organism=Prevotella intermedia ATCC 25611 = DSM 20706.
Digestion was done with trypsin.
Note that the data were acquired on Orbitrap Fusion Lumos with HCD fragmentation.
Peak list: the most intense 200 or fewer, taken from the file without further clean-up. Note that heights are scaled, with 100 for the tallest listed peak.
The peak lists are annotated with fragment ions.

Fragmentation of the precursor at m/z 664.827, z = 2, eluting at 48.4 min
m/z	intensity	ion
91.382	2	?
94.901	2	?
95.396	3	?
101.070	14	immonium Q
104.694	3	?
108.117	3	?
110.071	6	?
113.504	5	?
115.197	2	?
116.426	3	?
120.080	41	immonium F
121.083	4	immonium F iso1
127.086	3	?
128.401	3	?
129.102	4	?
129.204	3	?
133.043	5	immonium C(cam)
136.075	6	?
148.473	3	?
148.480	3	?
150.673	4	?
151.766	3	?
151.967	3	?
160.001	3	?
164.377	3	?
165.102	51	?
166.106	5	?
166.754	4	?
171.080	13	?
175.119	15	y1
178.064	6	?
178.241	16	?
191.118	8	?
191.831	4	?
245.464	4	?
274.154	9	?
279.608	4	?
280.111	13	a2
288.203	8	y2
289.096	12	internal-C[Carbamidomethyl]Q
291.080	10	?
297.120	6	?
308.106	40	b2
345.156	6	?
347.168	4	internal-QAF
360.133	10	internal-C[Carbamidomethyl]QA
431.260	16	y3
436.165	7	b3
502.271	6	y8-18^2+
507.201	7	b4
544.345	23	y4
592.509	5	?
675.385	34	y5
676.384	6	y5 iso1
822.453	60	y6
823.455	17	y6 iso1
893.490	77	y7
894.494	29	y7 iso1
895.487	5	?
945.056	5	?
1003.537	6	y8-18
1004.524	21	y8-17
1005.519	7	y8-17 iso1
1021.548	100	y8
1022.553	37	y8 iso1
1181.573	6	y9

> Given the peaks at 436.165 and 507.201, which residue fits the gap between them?
The residue mass of alanine (A) is 71.037, which matches the gap of 71.036.

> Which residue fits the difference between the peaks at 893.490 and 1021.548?
The gap amounts to 128.058; the matching residue is glutamine (Q) at residue mass 128.059.

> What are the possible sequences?
FC[Carbamidomethyl]QAFMLE[Methyl]LR
Confidence in the match: 0.90

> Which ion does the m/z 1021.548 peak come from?
The signal at m/z 1021.548 is annotated y8: the last 8 residues (QAFMLELR), charge 1+.